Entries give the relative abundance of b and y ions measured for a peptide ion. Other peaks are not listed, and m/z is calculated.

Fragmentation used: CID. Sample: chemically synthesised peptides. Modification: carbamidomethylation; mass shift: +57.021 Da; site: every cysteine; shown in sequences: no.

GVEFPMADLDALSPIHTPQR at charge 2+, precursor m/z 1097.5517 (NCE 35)
400.23	17	y3+
433.21	1	b4+
501.28	20	y4+
530.26	2	b5+
560.32	3	y10++
617.83	1	y11++
638.34	22	y5+
661.30	4	b6+
674.37	3	y12++
732.34	10	b7+
751.42	4	y6+
767.40	2	y14++
832.92	4	y15++
847.37	12	b8+
847.42	12	b16++
848.47	100	y7+
881.45	95	y16++
935.51	95	y8+
946.47	19	b18++
954.99	43	y17++
960.45	8	b9+
1010.50	15	b19++
1019.51	17	y18++
1048.59	37	y9+
1069.04	4	y19++
1075.48	30	b10+
1119.63	81	y10+
1146.51	8	b11+
1234.65	36	y11+
1259.60	15	b12+
1346.63	17	b13+
1347.74	56	y12+
1443.68	1	b14+
1462.76	31	y13+
1533.80	15	y14+
1556.77	5	b15+
1664.84	6	y15+
1693.83	21	b16+
1761.90	35	y16+
1794.87	22	b17+
1891.93	1	b18+
1908.96	1	y17+

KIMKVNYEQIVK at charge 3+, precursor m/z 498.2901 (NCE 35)
147.11	5	y1+
180.14	1	y3++
187.12	1	b3++
242.19	2	b2+
244.17	1	y4++
246.18	4	y2+
251.16	1	b4++
300.70	1	b5++
357.72	1	b6++
359.27	3	y3+
373.23	6	b3+
390.22	2	y6++
439.25	2	b7++
447.24	2	y7++
487.32	61	y4+
496.77	1	y8++
501.32	1	b4+
503.77	1	b8++
560.82	19	y9++
567.80	6	b9++
600.39	4	b5+
616.37	20	y5+
624.34	9	b10++
626.34	78	y10++
673.88	11	b11++
682.88	100	y11++
714.43	1	b6+
779.43	11	y6+
877.50	1	b7+
893.47	9	y7+
992.54	7	y8+
1006.54	2	b8+
1120.64	2	y9+
1134.60	1	b9+
1247.68	1	b10+
1251.68	1	y10+

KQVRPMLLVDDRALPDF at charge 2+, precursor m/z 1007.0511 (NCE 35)
281.11	1	y2+
356.23	1	b3+
378.17	1	y3+
491.25	1	y4+
512.33	2	b4+
524.26	1	y9++
533.33	1	b9++
562.29	1	y5+
580.80	1	y10++
590.85	1	b10++
609.38	1	b5+
637.34	1	y11++
648.36	1	b11++
718.39	13	y6+
726.41	3	b12++
740.42	1	b6+
751.39	1	y13++
761.93	2	b13++
818.47	7	b14++
829.44	1	y14++
833.42	31	y7+
853.51	1	b7+
867.00	1	b15++
878.97	1	y15++
924.51	100	b16++
948.44	1	y8+
966.59	1	b8+
1047.51	1	y9+
1065.66	1	b9+
1160.59	1	y10+
1180.69	35	b10+
1273.68	1	y11+
1295.71	13	b11+
1404.72	1	y12+
1451.82	1	b12+
1501.77	4	y13+
1522.85	1	b13+
1657.87	1	y14+
1756.94	1	y15+
1848.02	1	b16+
1885.00	1	y16+

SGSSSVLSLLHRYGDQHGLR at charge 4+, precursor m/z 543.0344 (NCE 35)
173.12	1	y3++
175.12	1	y1+
204.12	1	y5+++
232.09	4	b3+
241.65	2	y4++
242.46	1	y6+++
261.47	1	y7+++
288.20	3	y2+
305.67	16	y5++
315.82	1	y8+++
319.12	1	b4+
345.22	7	y3+
363.19	1	y6++
367.86	1	y9+++
391.70	1	y7++
406.16	1	b5+
413.54	8	y10+++
451.24	7	y11+++
473.23	1	y8++
482.26	1	b14+++
482.28	1	y4+
488.93	7	y12+++
505.23	4	b6+
517.94	12	y13+++
551.28	4	y9++
563.28	1	b16+++
588.66	28	y15+++
608.97	2	b17+++
610.34	3	y5+
612.84	3	b12++
617.67	63	y16+++
618.31	63	b7+
619.81	16	y10++
646.68	88	y17+++
665.67	2	b19+++
675.69	100	y18+++
676.35	63	y11++
694.70	24	y19+++
705.34	1	b8+
722.88	1	b14++
725.37	1	y6+
732.89	4	y12++
776.41	7	y13++
780.39	28	b15++
782.39	2	y7+
844.42	1	b16++
882.49	1	y15++
912.95	1	b17++
926.00	1	y16++
931.51	1	b10+
941.46	1	b18++
945.45	1	y8+
1068.57	1	b11+

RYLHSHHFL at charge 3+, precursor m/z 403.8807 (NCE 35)
132.10	3	y1+
160.59	1	b2++
208.62	1	y3++
217.13	3	b3++
277.15	1	y4++
279.17	20	y2+
285.66	10	b4++
320.66	7	y5++
329.18	4	b5++
397.71	100	b6++
416.23	6	y3+
433.26	10	b3+
466.24	70	b7++
539.77	27	b8++
553.29	2	y4+
570.31	5	b4+
640.32	7	y5+
657.35	2	b5+
777.38	1	y6+
794.41	3	b6+
890.46	1	y7+
931.46	1	b7+

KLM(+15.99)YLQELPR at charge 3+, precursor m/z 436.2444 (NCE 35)
136.59	1	y2++
175.12	3	y1+
193.13	1	y3++
195.11	1	b3++
242.19	4	b2+
257.65	5	y4++
272.17	35	y2+
321.68	21	y5++
333.19	36	b5++
378.22	1	y6++
385.26	31	y3+
389.22	18	b3+
397.22	58	b6++
459.76	14	y7++
461.74	20	b7++
514.30	100	y4+
518.28	19	b8++
533.27	1	y8++
552.29	29	b4+
589.82	1	y9++
642.36	22	y5+
665.37	37	b5+
793.43	7	b6+
922.47	6	b7+
1035.55	1	b8+

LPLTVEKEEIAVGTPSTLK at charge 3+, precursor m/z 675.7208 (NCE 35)
211.14	2	b2+
260.20	1	y2+
273.17	1	y5++
323.69	1	y6++
324.23	4	b3+
352.20	1	y7++
361.24	1	y3+
391.24	1	b7++
401.74	2	y8++
425.28	3	b4+
437.26	2	y9++
448.28	1	y4+
455.77	1	b8++
493.80	2	y10++
520.29	8	b9++
524.34	9	b5+
545.33	17	y5+
558.32	1	y11++
576.83	24	b10++
612.35	63	b11++
622.84	1	y12++
646.38	18	y6+
653.39	21	b6+
661.88	90	b12++
690.39	8	b13++
703.40	100	y7+
740.92	8	b14++
751.41	6	y14++
781.48	3	b7+
789.44	1	b15++
800.94	8	y15++
802.47	42	y8+
832.96	2	b16++
851.47	13	y16++
873.50	25	y9+
883.48	2	b17++
908.01	16	y17++
910.52	2	b8+
956.54	4	y18++
986.59	3	y10+
1039.57	7	b9+
1115.63	1	y11+
1152.65	6	b10+
1223.69	8	b11+
1244.67	1	y12+
1322.76	1	b12+
1480.83	1	b14+

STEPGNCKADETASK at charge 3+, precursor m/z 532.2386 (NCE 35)
153.09	1	y3++
189.09	5	b2+
234.14	1	y2+
268.14	1	y5++
305.18	1	y3+
318.13	5	b3+
325.65	1	y6++
361.17	1	y7++
406.23	1	y4+
415.18	1	b4+
425.22	1	y8++
437.69	1	b8++
472.20	1	b5+
473.21	1	b9++
505.23	3	y9++
535.27	1	y5+
562.26	1	y10++
586.25	1	b6+
590.77	4	y11++
595.24	1	b11++
639.29	100	y12++
650.30	2	y6+
681.29	1	b13++
703.81	70	y13++
721.34	2	y7+
724.80	1	b14++
746.28	1	b7+
754.34	1	y14++
849.43	1	y8+
874.37	1	b8+
1009.46	1	y9+
1123.50	1	y10+

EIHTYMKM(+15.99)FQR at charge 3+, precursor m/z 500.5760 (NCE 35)
152.09	1	y2++
175.12	25	y1+
241.12	4	b4++
243.13	11	b2+
299.14	11	y4++
303.18	8	y2+
322.66	8	b5++
363.19	19	y5++
380.19	38	b3+
388.18	11	b6++
428.71	33	y6++
450.25	72	y3+
452.22	9	b7++
481.24	54	b4+
510.24	17	y7++
525.74	7	b8++
560.77	100	y8++
599.28	6	b9++
644.30	9	b5+
685.84	24	y10++
725.38	8	y5+
775.34	8	b6+
856.42	4	y6+
903.44	9	b7+
1050.47	2	b8+